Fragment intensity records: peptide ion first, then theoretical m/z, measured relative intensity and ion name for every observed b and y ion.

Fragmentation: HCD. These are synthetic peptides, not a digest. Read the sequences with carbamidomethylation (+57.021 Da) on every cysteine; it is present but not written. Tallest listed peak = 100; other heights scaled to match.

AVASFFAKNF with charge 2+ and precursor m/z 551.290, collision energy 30
166.086 14 y1
171.113 100 b2
242.150 24 b3
280.129 13 y2
329.182 8 b4
387.203 9 y6^2
408.224 35 y3
479.261 29 y4
626.330 35 y5
773.398 23 y6
860.430 29 y7
931.467 56 y8
936.494 7 b9

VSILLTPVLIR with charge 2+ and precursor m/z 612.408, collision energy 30
187.108 16 b2
288.203 8 y2
300.192 27 b3
401.287 5 y3
406.274 8 y7^2
413.276 9 b4
597.408 4 y5
698.456 2 y6
811.540 100 y7
924.624 48 y8
1037.708 13 y9
1124.740 9 y10

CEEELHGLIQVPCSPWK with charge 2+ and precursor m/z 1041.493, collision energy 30
147.113 5 y1
290.081 9 b2
333.192 8 y2
419.123 11 b3
430.245 31 y3
517.277 13 y4
548.166 24 b4
605.282 2 b10^2
661.250 8 b5
677.308 3 y5
711.372 11 y12^2
774.360 100 y6
798.309 20 b6
832.435 2 y14^2
855.330 13 b7
873.429 13 y7
968.414 21 b8
1001.487 14 y8
1081.498 18 b9
1114.571 13 y9
1209.557 22 b10
1227.655 5 y10
1284.677 31 y11
1308.625 29 b11
1421.736 18 y12

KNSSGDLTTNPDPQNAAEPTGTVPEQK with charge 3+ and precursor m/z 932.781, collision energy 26
147.113 2 y1
243.145 2 b2
275.171 9 y2
330.177 1 b3
404.214 2 y3
474.231 1 b5
478.756 27 y9^2
501.267 100 y4
543.277 1 y10^2
589.258 7 b6
600.335 9 y5
615.784 1 b12^2
664.310 1 b13^2
701.383 3 y6
702.342 11 b7
728.339 2 b14^2
758.404 11 y7
783.892 32 y15^2
785.361 6 b15^2
803.389 11 b8
820.879 24 b16^2
841.405 1 y16^2
856.398 4 b17^2
859.452 6 y8
889.931 13 y17^2
904.437 11 b9
920.919 6 b18^2
946.953 3 y18^2
956.505 94 y9
1018.480 34 b10
1048.480 2 b21^2
1085.547 20 y10
1115.533 1 b11
1156.584 26 y11
1227.622 9 y12
1230.560 43 b12
1341.664 9 y13
1455.671 3 b14
1566.776 5 y15
1711.788 1 b17
1840.831 4 b18

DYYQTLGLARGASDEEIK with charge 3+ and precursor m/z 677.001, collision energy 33
147.113 47 y1
260.197 47 y2
279.098 59 b2
389.239 8 y3
442.161 8 b3
502.754 2 y9^2
518.282 19 y4
538.273 7 y10^2
594.815 6 y11^2
623.325 47 y12^2
679.867 33 y13^2
720.341 5 y6
730.391 100 y14^2
794.420 59 y15^2
848.400 7 y8
875.952 60 y16^2
1004.501 2 y9
1075.538 3 y10
1245.643 8 y12

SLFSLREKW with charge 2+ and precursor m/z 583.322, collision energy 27
201.123 48 b2
205.097 19 y1
348.192 10 b3
481.277 5 b8^2
483.264 81 y7^2
539.806 14 y8^2
618.336 10 y4
731.420 14 y5
818.452 57 y6
833.452 10 b7
961.547 33 b8
965.520 100 y7

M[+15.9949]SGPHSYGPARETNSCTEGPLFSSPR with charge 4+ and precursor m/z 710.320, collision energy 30
175.119 8 y1
235.075 2 b2
272.172 6 y2
297.156 6 y5^2
359.204 14 y3
402.224 37 y7^2
430.735 12 y8^2
446.236 68 y4
501.211 6 b10^2
526.208 7 b5
530.232 9 b15^3
593.304 100 y5
688.325 2 y19^3
694.307 6 b13^2
706.388 26 y6
751.328 23 b14^2
794.844 24 b15^2
803.441 50 y7
860.462 58 y8
874.859 12 b16^2
925.383 14 b17^2
989.505 17 y9
989.905 14 b18^2
1018.415 36 b19^2
1090.553 6 y10

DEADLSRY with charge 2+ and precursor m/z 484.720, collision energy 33
182.081 11 y1
245.077 64 b2
316.114 5 b3
338.182 5 y2
425.214 33 y3
431.141 4 b4
538.298 56 y4
653.325 60 y5
724.362 100 y6
787.358 2 b7

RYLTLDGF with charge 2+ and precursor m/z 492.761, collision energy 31
166.086 100 y1
223.108 43 y2
320.172 4 b2
338.135 4 y3
433.256 17 b3
534.303 49 b4
647.388 32 b5
762.414 82 b6
819.436 50 b7

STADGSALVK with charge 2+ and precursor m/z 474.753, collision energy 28
147.113 9 y1
189.087 36 b2
246.181 7 y2
359.265 3 y3
375.151 2 b4
380.714 2 y8^2
430.302 2 y4
431.237 3 y9^2
517.334 3 y5
574.356 26 y6
689.383 49 y7
760.420 100 y8
861.468 2 y9